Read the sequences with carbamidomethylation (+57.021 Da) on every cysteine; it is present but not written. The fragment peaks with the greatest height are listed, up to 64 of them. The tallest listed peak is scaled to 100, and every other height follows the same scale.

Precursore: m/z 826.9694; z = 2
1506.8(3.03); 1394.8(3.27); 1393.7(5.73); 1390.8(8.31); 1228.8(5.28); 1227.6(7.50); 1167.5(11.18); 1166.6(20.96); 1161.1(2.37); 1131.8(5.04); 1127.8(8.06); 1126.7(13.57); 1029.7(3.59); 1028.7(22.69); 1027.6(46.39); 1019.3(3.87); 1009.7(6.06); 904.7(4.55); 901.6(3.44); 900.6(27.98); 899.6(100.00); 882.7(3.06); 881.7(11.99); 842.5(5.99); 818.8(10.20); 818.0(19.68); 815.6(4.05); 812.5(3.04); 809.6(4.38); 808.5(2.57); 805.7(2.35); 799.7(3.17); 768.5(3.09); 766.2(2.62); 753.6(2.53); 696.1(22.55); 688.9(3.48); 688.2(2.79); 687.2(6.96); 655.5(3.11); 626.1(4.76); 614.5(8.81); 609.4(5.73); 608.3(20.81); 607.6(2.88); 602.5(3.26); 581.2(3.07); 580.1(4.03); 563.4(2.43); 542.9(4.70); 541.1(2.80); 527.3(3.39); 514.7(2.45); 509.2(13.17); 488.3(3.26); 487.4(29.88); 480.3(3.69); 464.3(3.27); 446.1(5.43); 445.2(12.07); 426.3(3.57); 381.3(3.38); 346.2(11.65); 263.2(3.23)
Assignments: 487.4 [y5+]; 899.6 [y9+]; 1027.6 [y10+ +K]; 1126.7 [y11+ +V]; 614.5 [y12++ +T]; 1390.8 [y13+ +Y]; 696.1 [y13++]; 263.2 [b2+ +YV]; 527.3 [b4+ +YT]; 1166.6 [b10+]; 1393.7 [b13+ +GGL]; 1506.8 [b14+ +I]; 1009.7 [y10-H2O+]; 509.2 [b4-H2O+]; 608.3 [b5-H2O+]; 818.0 [precursor-H2O++]; 488.3 [y5+ isotope]; 609.4 [b5-H2O+ isotope]; 900.6 [y9+ isotope]; 1028.7 [y10+ isotope]; 1127.8 [y11+ isotope]; 1167.5 [b10+ isotope]; 1394.8 [b13+ isotope]
Matches: {"YVYTVKPTVDGGLIK": "very strong"}
Mods: none; Elemental formula: C78H125N17O22; Calculated monoisotopic mass: 1651.9185 Da; Bond coverage: 8 of 14; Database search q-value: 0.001

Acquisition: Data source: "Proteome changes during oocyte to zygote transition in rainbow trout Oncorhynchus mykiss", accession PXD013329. Taxon: Oncorhynchus mykiss. Sample details: material: egg; extract: 1% SDS lysate, in-gel trypsin digest. Digest: trypsin. Fragmentation was carried out by CID, with LTQ Orbitrap Elite as the instrument. The fragment scans are low resolution (about ±0.5 m/z).